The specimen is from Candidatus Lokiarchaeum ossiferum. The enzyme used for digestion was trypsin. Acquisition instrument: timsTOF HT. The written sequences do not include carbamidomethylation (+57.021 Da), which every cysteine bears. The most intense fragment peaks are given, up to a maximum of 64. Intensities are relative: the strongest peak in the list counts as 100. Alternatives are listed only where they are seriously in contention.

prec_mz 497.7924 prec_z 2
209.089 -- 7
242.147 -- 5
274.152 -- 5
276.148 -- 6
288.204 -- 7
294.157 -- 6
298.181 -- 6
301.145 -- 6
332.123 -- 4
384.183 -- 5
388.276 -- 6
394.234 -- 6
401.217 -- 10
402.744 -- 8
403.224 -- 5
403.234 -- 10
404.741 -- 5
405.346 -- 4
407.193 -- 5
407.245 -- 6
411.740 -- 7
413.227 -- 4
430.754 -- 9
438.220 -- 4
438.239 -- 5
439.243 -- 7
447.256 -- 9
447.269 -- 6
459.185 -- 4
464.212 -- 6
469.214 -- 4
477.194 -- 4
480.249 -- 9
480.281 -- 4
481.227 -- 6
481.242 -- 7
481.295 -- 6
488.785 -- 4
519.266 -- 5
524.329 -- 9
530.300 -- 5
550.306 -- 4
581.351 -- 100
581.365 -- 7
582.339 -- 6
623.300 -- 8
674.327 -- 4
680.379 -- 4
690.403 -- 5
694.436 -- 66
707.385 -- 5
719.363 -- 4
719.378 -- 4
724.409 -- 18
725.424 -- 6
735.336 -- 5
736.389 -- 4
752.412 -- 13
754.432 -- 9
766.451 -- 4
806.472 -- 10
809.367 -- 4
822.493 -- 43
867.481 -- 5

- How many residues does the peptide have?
  9 amino acid residues.

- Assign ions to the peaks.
  y2 +LR	288.204
y4 +HV	524.329
y5 +G	581.351
y6 +I	694.436
y7 +Q	822.493
y8^2+ +A	447.269
b7	707.385
y7-17^2+	403.234
precursor-18^2+	488.785
QI internal	242.147
GHV internal	294.157

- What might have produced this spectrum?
  TAQIGHVLR, 0.99

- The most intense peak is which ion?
  m/z 581.351, ion y5, the last 5 residues (GHVLR), charge 1+.

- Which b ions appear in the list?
  b7.

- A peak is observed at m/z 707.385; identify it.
  The peak at m/z 707.385 is the ion b7, which here means the first 7 residues (TAQIGHV), charge 1+.

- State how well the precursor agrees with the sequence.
  Calculated m/z: 497.7933; error: -1.7 ppm.